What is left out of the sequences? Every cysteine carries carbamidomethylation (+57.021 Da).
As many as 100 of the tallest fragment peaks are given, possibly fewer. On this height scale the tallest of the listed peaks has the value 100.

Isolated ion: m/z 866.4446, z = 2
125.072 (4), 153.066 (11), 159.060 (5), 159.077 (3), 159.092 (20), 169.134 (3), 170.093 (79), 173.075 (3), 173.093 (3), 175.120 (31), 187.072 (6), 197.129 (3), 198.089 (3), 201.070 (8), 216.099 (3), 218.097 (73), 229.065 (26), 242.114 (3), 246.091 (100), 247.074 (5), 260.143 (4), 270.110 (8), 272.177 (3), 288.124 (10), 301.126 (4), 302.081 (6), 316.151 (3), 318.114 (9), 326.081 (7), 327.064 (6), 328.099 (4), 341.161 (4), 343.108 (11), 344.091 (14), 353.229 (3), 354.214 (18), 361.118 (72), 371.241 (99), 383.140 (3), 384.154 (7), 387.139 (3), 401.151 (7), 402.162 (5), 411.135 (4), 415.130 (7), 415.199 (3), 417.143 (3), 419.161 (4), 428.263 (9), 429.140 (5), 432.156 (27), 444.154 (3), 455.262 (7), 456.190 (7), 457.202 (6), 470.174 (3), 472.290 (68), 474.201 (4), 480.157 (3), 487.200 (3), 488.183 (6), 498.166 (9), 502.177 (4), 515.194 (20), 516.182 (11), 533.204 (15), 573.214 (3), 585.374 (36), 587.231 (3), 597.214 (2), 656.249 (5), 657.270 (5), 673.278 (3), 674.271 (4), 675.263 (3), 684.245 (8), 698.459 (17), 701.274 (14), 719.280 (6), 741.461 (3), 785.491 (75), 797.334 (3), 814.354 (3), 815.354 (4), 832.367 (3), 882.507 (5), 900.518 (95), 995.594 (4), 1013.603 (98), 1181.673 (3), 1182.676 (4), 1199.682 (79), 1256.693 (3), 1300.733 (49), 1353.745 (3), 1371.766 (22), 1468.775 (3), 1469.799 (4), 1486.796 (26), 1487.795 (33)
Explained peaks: {"159.077": "int(DA-CO)", "159.092": "W immonium", "169.134": "int(PV-CO)", "173.093": "int(AT)", "175.120": "y1", "187.072": "int(DA)", "197.129": "int(PV)", "218.097": "a2", "229.065": "b2-NH3", "246.091": "b2", "247.074": "int(MD)", "316.151": "int(LDS)", "318.114": "int(MDA)", "343.108": "b3-H2O", "344.091": "b3-NH3", "353.229": "y3-H2O", "354.214": "y3-NH3", "361.118": "b3", "371.241": "y3", "415.130": "b4-NH3", "415.199": "int(WLD)", "419.161": "int(MDAT)", "432.156": "b4", "455.262": "y4-NH3", "472.290": "y4", "474.201": "int(DATW)", "515.194": "b5-H2O", "516.182": "b5-NH3", "533.204": "b5", "585.374": "y5", "698.459": "y6", "701.274": "b6-H2O", "719.280": "b6", "785.491": "y7", "814.354": "b7-H2O", "832.367": "b7", "882.507": "y8-H2O", "900.518": "y8", "995.594": "y9-H2O", "1013.603": "y9", "1181.673": "y10-H2O", "1199.682": "y10", "1300.733": "y11", "1353.745": "y12-H2O", "1371.766": "y12", "1468.775": "y13-H2O", "1486.796": "y13", "1487.795": "y13 M+1"}
Match: NMDATWLDSLLTPVR (very strong)
Theoretical neutral mass: 1730.8662 Da; Error: +4.9 ppm; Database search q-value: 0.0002; Protein match: Interferon regulatory factor 1 (IRF1, P10914); Taxon: Homo sapiens; Measured neutral mass: 1730.875 Da; Residues whose order the peaks leave open: N1-M2, P13-V14

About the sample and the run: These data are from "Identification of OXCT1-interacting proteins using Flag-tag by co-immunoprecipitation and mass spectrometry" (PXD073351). Source species: Homo sapiens. The study asks how the ketone body enzyme OXCT1, which enters the nucleus after glucose deprivation, acts in liver cancer cells and affects immunotherapy response. Flag-tagged OXCT1 or empty vector was expressed in Huh7 cells with or without glucose deprivation, and interacting proteins were identified by Flag immunoprecipitation and mass spectrometry. The sample: strain: Huh7; material: cells; extract: Flag immunoprecipitate, in-gel trypsin digest. The peptides come from proteins digested with trypsin. Data were collected with HCD fragmentation on Q Exactive HF-X.